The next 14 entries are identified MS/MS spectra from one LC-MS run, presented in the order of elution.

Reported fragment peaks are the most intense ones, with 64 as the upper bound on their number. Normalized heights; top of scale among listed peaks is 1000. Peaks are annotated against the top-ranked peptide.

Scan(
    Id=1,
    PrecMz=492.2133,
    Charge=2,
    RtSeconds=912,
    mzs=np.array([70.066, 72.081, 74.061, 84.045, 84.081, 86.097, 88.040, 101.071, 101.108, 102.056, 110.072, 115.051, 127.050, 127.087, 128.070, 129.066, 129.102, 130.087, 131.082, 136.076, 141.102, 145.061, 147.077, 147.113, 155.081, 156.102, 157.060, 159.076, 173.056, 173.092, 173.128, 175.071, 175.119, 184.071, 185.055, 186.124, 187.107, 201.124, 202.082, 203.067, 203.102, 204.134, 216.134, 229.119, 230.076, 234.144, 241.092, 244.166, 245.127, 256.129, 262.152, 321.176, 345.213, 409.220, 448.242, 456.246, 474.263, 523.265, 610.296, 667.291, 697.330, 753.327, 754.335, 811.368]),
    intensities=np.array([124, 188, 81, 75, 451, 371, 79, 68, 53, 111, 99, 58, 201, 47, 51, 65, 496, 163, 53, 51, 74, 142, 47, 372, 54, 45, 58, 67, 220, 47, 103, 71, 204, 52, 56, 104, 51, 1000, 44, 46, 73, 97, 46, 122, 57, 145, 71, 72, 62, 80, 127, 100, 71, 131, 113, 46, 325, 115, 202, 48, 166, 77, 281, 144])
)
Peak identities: imm D = 88.040, a2 = 145.061, b2 = 173.056, y1 = 175.119, a3 = 202.082, b3 = 230.076, y2-NH3 = 245.127, y2 = 262.152, y3 = 409.220, y4 = 523.265, y5 = 610.296, y6 = 697.330, y8 = 811.368
Peptide: GDGGSSNFSR (confidence 99%)
Intensity explained: 20%; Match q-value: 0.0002; Measured neutral mass: 982.412 Da; Stretches of unproven order: G1-D2

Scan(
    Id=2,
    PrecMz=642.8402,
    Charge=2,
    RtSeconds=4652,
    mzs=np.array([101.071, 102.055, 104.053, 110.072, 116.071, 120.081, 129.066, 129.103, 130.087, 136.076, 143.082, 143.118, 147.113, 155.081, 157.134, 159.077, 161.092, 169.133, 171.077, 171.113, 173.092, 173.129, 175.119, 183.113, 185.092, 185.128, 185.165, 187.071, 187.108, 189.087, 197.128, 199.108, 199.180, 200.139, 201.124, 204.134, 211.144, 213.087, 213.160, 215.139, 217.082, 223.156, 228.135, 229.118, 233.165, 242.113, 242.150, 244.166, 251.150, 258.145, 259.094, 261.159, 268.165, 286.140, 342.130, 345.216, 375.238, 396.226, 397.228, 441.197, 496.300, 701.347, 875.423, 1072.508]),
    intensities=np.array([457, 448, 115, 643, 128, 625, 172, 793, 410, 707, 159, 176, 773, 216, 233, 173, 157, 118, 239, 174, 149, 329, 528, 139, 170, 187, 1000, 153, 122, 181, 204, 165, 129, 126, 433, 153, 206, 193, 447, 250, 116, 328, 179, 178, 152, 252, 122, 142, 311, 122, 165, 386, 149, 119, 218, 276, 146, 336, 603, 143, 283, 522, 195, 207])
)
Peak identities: imm E = 102.055, y1-H2O = 129.103, y1-NH3 = 130.087, y1 = 147.113, a2 = 185.165, b2 = 213.160, y2 = 261.159, internal PDE = 342.130, internal PDEV = 441.197, y6 = 701.347, y9 = 1072.508
Peptide: IVEELPDEVNK (confidence 90%)
Intensity explained: 30%; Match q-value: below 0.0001; Measured neutral mass: 1283.666 Da; Stretches of unproven order: I1-V2, E3-L5, P6-V9

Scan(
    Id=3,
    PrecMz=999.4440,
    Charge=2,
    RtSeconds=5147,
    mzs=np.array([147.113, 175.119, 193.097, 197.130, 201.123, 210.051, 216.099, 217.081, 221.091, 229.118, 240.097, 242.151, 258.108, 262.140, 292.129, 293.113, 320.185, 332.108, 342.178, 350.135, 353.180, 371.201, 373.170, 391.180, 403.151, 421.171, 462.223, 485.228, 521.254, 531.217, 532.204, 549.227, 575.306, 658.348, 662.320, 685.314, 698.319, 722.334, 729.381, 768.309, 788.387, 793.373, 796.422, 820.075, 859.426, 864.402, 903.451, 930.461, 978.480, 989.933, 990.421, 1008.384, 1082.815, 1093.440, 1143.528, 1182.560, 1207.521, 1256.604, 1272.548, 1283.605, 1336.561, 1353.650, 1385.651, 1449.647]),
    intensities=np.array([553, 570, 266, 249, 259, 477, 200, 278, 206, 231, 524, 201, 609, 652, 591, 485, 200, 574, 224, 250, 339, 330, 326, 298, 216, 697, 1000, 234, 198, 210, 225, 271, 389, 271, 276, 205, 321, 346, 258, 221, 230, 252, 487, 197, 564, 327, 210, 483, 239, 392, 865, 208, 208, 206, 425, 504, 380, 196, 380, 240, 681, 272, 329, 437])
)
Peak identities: y1 = 147.113, y2 = 262.140, b3 = 292.129, internal GYE = 350.135, y3-H2O = 373.170, y3 = 391.180, b4 = 421.171, y4 = 462.223, b5-H2O = 531.217, b5-NH3 = 532.204, b5 = 549.227, y5 = 575.306, b6 = 662.320, y6 = 722.334, y7 = 793.373, y8 = 864.402, precursor-H2O^2+ = 990.421, y11-CH4SO = 1143.528, y11 = 1207.521, y12 = 1336.561, y13-CH4SO = 1385.651, y13 = 1449.647
Peptide: AGYEQLENDNAAM[Oxidation]IAEDK (confidence 99%)
Intensity explained: 43%; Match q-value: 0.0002; Measured neutral mass: 1996.873 Da; Stretches of unproven order: A1-Y3, N8-N10

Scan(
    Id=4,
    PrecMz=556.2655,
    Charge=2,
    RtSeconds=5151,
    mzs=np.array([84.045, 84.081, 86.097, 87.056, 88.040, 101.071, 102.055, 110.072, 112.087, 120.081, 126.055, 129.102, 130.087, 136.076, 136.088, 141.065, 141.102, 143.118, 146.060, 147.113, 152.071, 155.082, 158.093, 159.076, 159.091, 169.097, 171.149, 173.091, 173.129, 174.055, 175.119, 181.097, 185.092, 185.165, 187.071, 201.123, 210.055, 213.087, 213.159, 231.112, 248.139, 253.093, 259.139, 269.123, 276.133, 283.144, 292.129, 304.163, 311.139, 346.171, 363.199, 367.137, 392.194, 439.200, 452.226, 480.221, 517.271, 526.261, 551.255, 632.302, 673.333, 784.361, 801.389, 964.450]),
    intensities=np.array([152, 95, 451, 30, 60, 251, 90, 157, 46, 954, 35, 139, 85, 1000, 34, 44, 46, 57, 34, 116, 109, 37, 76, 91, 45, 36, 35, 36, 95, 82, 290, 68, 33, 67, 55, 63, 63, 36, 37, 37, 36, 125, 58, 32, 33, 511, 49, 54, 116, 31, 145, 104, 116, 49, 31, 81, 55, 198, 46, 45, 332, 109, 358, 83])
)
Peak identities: imm Q-NH3 = 84.045, imm Q = 101.071, imm R-NH3 = 112.087, imm F = 120.081, imm Y = 136.076, y1-NH3 = 158.093, y1 = 175.119, internal QF-CO = 248.139, y2-NH3 = 259.139, internal QF = 276.133, a2 = 283.144, internal YQ = 292.129, b2 = 311.139, y3-NH3 = 346.171, y3 = 363.199, y6-H2O^2+ = 392.194, b3 = 439.200, y4 = 526.261, y5 = 673.333, y6-NH3 = 784.361, y6 = 801.389, y7 = 964.450
Peptide: FYQFYSTR (confidence 99%)
Intensity explained: 62%; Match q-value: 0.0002; Measured neutral mass: 1110.516 Da; Stretches of unproven order: S6-T7

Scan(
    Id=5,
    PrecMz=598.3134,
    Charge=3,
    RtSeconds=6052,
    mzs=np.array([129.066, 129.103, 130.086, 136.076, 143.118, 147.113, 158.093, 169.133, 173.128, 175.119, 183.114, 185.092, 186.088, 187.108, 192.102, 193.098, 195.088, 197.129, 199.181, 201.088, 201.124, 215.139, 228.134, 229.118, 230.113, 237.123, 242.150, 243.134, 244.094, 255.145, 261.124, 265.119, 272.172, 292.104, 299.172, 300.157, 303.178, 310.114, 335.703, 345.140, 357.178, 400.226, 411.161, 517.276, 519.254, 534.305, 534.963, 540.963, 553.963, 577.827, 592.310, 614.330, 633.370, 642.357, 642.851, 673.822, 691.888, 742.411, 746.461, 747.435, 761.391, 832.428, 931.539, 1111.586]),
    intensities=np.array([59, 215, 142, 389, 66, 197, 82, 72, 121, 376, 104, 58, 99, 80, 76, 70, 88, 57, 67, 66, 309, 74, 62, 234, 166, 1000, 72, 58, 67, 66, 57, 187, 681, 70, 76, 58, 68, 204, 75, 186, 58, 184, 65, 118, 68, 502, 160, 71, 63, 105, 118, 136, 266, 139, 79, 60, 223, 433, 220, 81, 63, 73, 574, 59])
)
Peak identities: y1-NH3 = 158.093, y1 = 175.119, y3-H2O^2+ = 192.102, y2-NH3 = 255.145, y2 = 272.172, b3-H2O = 292.104, b3 = 310.114, y5^2+ = 335.703, y6^2+ = 400.226, b4 = 411.161, y13^3+ = 540.963, y9^2+ = 577.827, precursor-H2O^3+ = 592.310, y10^2+ = 642.357, y11^2+ = 691.888, y12^2+ = 742.411, b13^2+ = 761.391
Peptide: DGHTVELLEERIEPR (confidence 99%)
Intensity explained: 30%; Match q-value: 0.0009; Measured neutral mass: 1791.918 Da; Stretches of unproven order: D1-G2, L7-E9, R11-E13
Likely also present: TYGQLVPYVR (2+, m/z 598.33): b2 = 265.119, y4 = 534.305, y5 = 633.370, y6 = 746.461, y8 = 931.539

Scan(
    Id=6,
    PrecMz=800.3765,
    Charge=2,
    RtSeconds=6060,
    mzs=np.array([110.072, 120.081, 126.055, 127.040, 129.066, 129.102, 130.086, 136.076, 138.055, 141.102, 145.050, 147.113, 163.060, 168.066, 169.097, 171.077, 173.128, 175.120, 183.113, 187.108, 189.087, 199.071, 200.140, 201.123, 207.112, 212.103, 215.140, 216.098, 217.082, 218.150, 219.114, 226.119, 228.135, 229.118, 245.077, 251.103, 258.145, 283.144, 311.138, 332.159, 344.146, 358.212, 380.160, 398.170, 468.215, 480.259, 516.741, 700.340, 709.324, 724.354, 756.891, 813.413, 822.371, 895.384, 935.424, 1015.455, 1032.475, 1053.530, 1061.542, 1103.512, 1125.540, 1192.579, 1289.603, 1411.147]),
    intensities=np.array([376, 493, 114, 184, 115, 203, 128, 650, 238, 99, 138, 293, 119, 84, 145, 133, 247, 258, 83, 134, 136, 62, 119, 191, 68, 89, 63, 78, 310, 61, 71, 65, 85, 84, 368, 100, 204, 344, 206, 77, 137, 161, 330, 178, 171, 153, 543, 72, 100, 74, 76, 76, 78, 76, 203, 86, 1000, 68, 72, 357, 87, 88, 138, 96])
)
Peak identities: imm F = 120.081, imm Y = 136.076, internal AP-CO = 141.102, internal AP = 169.097, y1 = 175.120, internal SV = 187.108, internal YS = 251.103, internal SVA = 258.145, a2 = 283.144, b2 = 311.138, b3-H2O = 380.160, b3 = 398.170, y8^2+ = 468.215, y4 = 480.259, y9^2+ = 516.741, y6 = 709.324, y8 = 935.424, y9-NH3 = 1015.455, y9 = 1032.475, y10 = 1103.512, y12 = 1289.603
Peptide: FYSVAPPENDASFR (confidence 99%)
Intensity explained: 52%; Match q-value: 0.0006; Measured neutral mass: 1598.738 Da; Stretches of unproven order: F1-Y2, P7-E8, N9-D10, A11-F13

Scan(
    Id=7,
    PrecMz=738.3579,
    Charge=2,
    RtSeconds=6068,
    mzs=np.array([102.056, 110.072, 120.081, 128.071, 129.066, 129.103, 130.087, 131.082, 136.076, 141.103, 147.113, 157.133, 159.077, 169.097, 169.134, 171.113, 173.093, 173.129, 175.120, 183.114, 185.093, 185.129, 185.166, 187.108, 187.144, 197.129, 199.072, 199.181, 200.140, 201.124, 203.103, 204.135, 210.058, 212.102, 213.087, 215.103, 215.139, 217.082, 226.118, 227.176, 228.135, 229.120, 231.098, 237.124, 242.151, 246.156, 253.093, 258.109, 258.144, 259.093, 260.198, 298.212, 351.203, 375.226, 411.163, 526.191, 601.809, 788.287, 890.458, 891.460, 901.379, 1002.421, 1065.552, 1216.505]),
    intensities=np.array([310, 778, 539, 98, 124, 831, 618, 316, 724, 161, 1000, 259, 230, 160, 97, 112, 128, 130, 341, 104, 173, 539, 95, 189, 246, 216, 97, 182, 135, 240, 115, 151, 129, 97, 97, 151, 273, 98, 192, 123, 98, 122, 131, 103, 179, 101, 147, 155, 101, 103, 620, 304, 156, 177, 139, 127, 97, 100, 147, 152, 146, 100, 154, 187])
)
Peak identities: imm E = 102.056, imm H = 110.072, imm F = 120.081, y1-H2O = 129.103, y1-NH3 = 130.087, y1 = 147.113, y2 = 260.198, y3 = 375.226, b4 = 411.163, b5 = 526.191, y10^2+ = 601.809, b7 = 788.287, b8 = 901.379, b9 = 1002.421, y9 = 1065.552, b11 = 1216.505
Peptide: GSEHDFDLTVDIK (confidence 99%)
Intensity explained: 41%; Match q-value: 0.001; Measured neutral mass: 1474.701 Da; Stretches of unproven order: G1-E3, F6-D7

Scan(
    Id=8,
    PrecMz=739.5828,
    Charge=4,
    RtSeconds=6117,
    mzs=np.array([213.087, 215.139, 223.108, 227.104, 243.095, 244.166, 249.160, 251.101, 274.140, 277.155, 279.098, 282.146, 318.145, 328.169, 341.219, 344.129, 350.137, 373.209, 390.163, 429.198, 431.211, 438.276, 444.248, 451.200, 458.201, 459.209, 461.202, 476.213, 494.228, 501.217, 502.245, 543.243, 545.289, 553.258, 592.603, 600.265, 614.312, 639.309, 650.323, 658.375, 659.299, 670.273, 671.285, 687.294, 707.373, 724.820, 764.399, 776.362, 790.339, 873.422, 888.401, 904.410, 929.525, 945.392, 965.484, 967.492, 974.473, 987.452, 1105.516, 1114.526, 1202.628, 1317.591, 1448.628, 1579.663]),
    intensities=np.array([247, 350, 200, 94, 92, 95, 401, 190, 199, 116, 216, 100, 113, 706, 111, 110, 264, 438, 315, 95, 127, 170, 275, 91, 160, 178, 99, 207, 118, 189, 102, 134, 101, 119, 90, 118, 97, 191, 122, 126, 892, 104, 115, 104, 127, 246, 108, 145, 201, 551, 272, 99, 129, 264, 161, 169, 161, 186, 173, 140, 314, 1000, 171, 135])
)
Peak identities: internal PD = 213.087, internal EP = 227.104, b3-H2O = 318.145, internal PVM = 328.169, internal MPD = 344.129, y3 = 373.209, internal PTTE = 429.198, internal PVMM = 459.209, b5-H2O = 476.213, b5 = 494.228, internal PHHE = 501.217, y4 = 502.245, internal PTTEN = 543.243, y9^2+ = 553.258, y15^3+ = 592.603, internal PTTENG = 600.265, y5 = 639.309, y11^2+ = 659.299, y12^2+ = 724.820, y6 = 776.362, y13^2+ = 790.339, y7 = 873.422, y15^2+ = 888.401, b9-H2O = 904.410, y8 = 974.473, y9 = 1105.516, y11 = 1317.591, y12 = 1448.628, y13 = 1579.663
Peptide: TSFGTPTTENGSPVMMPDMTPHHEPEK (confidence 90%)
Intensity explained: 55%; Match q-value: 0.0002; Measured neutral mass: 2954.302 Da; Stretches of unproven order: T1-T5, P6-S12, P13-V14, P17-D18, P25-K27
Likely also present: YIDSASAILTPAEK (2+, m/z 739.89): b2 = 277.155, y4 = 444.248, y6 = 658.375, y9 = 929.525, y12 = 1202.628

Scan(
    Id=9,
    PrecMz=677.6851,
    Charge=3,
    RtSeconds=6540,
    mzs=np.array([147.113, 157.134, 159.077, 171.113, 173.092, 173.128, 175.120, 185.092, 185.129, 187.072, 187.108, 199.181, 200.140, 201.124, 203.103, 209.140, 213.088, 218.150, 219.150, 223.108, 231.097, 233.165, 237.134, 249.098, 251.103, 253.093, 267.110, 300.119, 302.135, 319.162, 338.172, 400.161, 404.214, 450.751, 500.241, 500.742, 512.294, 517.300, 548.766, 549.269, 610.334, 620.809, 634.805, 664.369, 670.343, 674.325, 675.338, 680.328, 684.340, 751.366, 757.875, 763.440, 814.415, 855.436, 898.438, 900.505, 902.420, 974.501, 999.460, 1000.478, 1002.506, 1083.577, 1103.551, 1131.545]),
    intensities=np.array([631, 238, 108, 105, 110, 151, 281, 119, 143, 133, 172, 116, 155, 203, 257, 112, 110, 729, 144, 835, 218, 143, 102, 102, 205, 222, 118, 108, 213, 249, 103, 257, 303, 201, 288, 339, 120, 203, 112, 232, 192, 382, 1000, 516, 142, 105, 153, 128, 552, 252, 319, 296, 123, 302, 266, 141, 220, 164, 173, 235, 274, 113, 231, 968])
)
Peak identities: y1 = 147.113, a2 = 157.134, internal GE-CO = 159.077, internal LG = 171.113, internal PD-CO = 185.092, b2 = 185.129, internal GE = 187.072, y2-H2O = 200.140, y2-NH3 = 201.124, internal HV-CO = 209.140, internal PD = 213.088, y2 = 218.150, internal HV = 237.134, internal EH-H2O = 249.098, internal EH = 267.110, y4 = 404.214, y8^2+ = 450.751, y5 = 517.300, b6 = 610.334, b12^2+ = 634.805, y6 = 664.369, b13-H2O^2+ = 675.338, b13^2+ = 684.340, b14^2+ = 757.875, y7 = 763.440, b15^2+ = 814.415, b9 = 855.436, b17-H2O^2+ = 898.438, y8 = 900.505, a10 = 974.501, b10 = 1002.506, a11 = 1103.551, b11 = 1131.545
Peptide: ALGRPDTSGFEHVFIGEAK (confidence 99%)
Intensity explained: 58%; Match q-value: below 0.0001; Measured neutral mass: 2030.033 Da; Stretches of unproven order: A1-L2, G3-D6, T7-G9, G16-E17

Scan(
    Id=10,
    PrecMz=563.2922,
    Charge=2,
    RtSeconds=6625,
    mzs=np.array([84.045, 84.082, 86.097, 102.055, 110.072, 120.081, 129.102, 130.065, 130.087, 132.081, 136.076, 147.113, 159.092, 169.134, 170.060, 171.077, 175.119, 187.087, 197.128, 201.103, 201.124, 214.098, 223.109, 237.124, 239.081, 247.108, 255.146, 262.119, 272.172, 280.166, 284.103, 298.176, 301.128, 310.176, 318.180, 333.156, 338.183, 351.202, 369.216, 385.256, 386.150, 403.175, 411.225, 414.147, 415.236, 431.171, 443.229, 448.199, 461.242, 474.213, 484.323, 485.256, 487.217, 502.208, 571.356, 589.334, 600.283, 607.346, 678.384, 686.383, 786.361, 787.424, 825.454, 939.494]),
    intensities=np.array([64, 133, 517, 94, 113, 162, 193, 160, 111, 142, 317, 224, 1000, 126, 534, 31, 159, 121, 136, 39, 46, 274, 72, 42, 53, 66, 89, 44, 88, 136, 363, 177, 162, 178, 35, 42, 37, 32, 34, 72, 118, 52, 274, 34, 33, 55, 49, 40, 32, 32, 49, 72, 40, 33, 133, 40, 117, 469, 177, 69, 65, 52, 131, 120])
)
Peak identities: imm K-NH3 = 84.082, imm F = 120.081, y1-H2O = 129.102, y1-NH3 = 130.087, imm Y = 136.076, y1 = 147.113, imm W = 159.092, internal PV-CO = 169.134, internal PV = 197.128, internal VT = 201.124, internal NF = 262.119, internal PVT-H2O = 280.166, b2-NH3 = 284.103, internal PVT = 298.176, b2 = 301.128, y2 = 310.176, internal NFA = 333.156, internal APVT = 369.216, y3 = 411.225, internal FAPV = 415.236, b3-NH3 = 431.171, b3 = 448.199, y8-H2O^2+ = 461.242, b4-NH3 = 502.208, y5-H2O = 589.334, y5 = 607.346, y6 = 678.384, y7 = 825.454, y8 = 939.494
Peptide: WNFAPVTYK (confidence 99%)
Intensity explained: 57%; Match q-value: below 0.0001; Measured neutral mass: 1124.570 Da; Stretches of unproven order: P5-V6
Likely also present: KGDGEIEGLTDSVLPR (3+, m/z 562.63): y1 = 175.119, y2 = 272.172, y3 = 385.256, y4 = 484.323, b5 = 487.217, y5 = 571.356, y6 = 686.383, b8 = 786.361

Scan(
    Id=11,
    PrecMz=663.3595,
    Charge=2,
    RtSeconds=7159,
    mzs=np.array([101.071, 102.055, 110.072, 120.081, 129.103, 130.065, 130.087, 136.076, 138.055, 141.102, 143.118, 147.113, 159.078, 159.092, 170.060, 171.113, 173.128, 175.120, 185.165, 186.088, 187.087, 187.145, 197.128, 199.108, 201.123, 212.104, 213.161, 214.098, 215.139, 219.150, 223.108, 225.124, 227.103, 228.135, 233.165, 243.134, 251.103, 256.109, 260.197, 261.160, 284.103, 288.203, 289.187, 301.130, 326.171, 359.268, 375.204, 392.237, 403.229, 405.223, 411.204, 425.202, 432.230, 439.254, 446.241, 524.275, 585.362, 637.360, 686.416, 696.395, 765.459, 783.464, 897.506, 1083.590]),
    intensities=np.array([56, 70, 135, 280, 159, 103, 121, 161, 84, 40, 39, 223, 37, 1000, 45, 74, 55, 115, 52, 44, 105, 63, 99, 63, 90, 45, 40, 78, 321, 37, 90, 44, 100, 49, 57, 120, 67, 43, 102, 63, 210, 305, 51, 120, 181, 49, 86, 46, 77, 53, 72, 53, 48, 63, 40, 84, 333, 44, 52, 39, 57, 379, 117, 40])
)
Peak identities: a1 = 102.055, y1-H2O = 129.103, y1-NH3 = 130.087, y1 = 147.113, imm W = 159.092, internal PT-CO = 171.113, internal VI-CO = 185.165, internal PT = 199.108, internal NP = 212.104, internal VI = 213.161, a2 = 215.139, b2-H2O = 225.124, internal PE = 227.103, b2 = 243.134, y2 = 260.197, internal WN = 301.130, internal PEV = 326.171, y3 = 359.268, y7^2+ = 392.237, b3-H2O = 411.204, internal PTPE = 425.202, internal PEVI = 439.254, internal PTPEV = 524.275, y5 = 585.362, internal PTPEVI = 637.360, y6 = 686.416, y7-H2O = 765.459, y7 = 783.464, y8 = 897.506, y9 = 1083.590
Peptide: ELWNPTPEVIK (confidence 99%)
Intensity explained: 59%; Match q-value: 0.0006; Measured neutral mass: 1324.704 Da; Stretches of unproven order: E1-L2, P7-E8

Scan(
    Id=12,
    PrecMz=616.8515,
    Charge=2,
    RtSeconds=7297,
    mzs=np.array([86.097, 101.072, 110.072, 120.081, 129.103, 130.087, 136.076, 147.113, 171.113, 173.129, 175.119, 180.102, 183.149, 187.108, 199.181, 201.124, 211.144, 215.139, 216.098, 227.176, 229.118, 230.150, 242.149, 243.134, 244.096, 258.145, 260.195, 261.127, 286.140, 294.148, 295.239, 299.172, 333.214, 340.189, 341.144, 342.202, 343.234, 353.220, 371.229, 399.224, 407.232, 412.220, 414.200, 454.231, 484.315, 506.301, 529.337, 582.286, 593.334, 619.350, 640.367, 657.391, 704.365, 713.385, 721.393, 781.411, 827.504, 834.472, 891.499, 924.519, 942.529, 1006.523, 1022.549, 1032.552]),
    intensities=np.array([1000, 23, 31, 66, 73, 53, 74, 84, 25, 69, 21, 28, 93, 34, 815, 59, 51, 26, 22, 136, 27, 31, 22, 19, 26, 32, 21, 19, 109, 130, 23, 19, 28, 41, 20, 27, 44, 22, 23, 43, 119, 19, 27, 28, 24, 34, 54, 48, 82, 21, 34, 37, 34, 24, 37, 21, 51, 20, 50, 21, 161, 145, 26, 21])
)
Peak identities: imm L/I = 86.097, imm Q = 101.072, y1-H2O = 129.103, y1-NH3 = 130.087, y1 = 147.113, internal GL = 171.113, internal SV = 187.108, a2 = 199.181, internal ID-CO = 201.124, internal QS = 216.098, b2 = 227.176, internal ID = 229.118, y2-CH4SO = 230.150, internal LQ = 242.149, internal LM[Oxidation] = 261.127, internal IDG = 286.140, y2 = 294.148, internal GLQ = 299.172, b3 = 342.202, y3-CH4SO = 343.234, a4 = 371.229, b4 = 399.224, y3 = 407.232, internal DGLQ = 414.200, y4 = 506.301, y5-CH4SO = 529.337, y5 = 593.334, b6 = 640.367, y6-CH4SO = 657.391, y6-NH3 = 704.365, y6 = 721.393, y8-CH4SO = 827.504, y7 = 834.472, y8 = 891.499, y9-CH4SO = 942.529, y9 = 1006.523
Peptide: LIDGLQSVLM[Oxidation]K (confidence 99%)
Intensity explained: 80%; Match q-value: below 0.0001; Measured neutral mass: 1231.688 Da; Stretches of unproven order: none

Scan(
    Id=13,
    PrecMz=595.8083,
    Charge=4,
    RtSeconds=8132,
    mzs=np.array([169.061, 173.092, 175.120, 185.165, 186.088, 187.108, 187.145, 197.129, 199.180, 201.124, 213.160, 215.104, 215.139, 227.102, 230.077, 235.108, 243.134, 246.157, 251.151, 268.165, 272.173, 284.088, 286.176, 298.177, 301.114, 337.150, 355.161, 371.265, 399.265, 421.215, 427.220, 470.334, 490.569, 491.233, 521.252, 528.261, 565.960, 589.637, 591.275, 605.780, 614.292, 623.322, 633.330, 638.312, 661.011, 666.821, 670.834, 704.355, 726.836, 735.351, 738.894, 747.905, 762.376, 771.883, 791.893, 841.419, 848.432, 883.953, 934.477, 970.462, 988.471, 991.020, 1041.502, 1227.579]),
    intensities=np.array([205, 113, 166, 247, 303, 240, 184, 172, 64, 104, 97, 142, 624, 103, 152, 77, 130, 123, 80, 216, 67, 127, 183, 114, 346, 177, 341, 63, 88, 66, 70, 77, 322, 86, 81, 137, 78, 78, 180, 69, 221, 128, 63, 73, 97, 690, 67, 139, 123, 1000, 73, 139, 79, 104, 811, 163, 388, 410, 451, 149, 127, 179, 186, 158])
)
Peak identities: b2-NH3 = 169.061, internal TA = 173.092, y1 = 175.120, internal VL-CO = 185.165, b2 = 186.088, internal DV-CO = 187.108, internal LT-CO = 187.145, internal LT-H2O = 197.129, internal VL = 213.160, internal DV = 215.104, internal LT = 215.139, internal PE = 227.102, internal ND = 230.077, internal IH = 251.151, internal LTA-H2O = 268.165, b3-NH3 = 284.088, internal LTA = 286.176, b3 = 301.114, y13^3+ = 490.569, y14^3+ = 528.261, y15^3+ = 565.960, y16^3+ = 589.637, y17^3+ = 623.322, y6 = 633.330, y11^2+ = 638.312, y18^3+ = 661.011, y12^2+ = 666.821, y13-NH3^2+ = 726.836, y13^2+ = 735.351, y7 = 762.376, y14^2+ = 791.893, y15^2+ = 848.432, y16^2+ = 883.953, y17^2+ = 934.477, y9-H2O = 970.462, y9 = 988.471, y18^2+ = 991.020
Peptide: ANDVLTAIIHGMRPEESSANVR (confidence 99%)
Intensity explained: 74%; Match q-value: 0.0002; Measured neutral mass: 2379.204 Da; Stretches of unproven order: A1-N2, M12-R13, P14-E15, S17-V21

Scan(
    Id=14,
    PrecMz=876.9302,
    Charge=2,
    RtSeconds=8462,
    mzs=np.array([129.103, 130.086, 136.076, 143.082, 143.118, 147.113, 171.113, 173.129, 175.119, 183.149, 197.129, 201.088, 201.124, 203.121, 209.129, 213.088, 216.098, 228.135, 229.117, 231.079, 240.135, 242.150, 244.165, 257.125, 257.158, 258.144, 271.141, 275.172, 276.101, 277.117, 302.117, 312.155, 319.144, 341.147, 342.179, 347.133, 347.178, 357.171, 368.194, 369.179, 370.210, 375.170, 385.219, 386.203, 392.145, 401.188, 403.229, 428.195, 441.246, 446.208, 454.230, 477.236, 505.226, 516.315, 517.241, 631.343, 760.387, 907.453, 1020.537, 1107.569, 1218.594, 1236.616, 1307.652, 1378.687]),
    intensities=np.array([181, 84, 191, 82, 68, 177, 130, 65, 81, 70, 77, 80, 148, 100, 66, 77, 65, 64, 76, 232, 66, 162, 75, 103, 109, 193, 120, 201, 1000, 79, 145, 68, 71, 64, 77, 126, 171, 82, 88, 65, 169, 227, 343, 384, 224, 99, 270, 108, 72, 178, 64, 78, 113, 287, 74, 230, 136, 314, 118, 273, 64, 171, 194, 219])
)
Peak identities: y1-H2O = 129.103, y1-NH3 = 130.086, internal AA = 143.082, internal VA-CO = 143.118, y1 = 147.113, internal VA = 171.113, internal SI-CO = 173.129, internal AE = 201.088, internal SI = 201.124, internal DI = 229.117, internal IQ = 242.150, internal QQ = 257.125, y2-NH3 = 258.144, y2 = 275.172, b3 = 276.101, internal FE = 277.117, a4 = 347.178, internal IQQ = 370.210, b4 = 375.170, y3-H2O = 385.219, y3-NH3 = 386.203, internal FED = 392.145, y3 = 403.229, b5-H2O = 428.195, b5 = 446.208, internal ESIF = 477.236, internal IFED = 505.226, y4 = 516.315, b6 = 517.241, y5 = 631.343, y6 = 760.387, y7 = 907.453, y8 = 1020.537, y9 = 1107.569, y10-H2O = 1218.594, y10 = 1236.616, y11 = 1307.652, y12 = 1378.687
Peptide: SGMVAAESIFEDIQQK (confidence 99%)
Intensity explained: 75%; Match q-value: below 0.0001; Measured neutral mass: 1751.846 Da; Stretches of unproven order: S1-M3

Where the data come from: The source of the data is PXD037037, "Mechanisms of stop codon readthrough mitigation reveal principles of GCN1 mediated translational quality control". Organisms in this study: Caenorhabditis elegans and Homo sapiens. The digesting enzyme was trypsin. These are HCD spectra acquired on Q Exactive HF.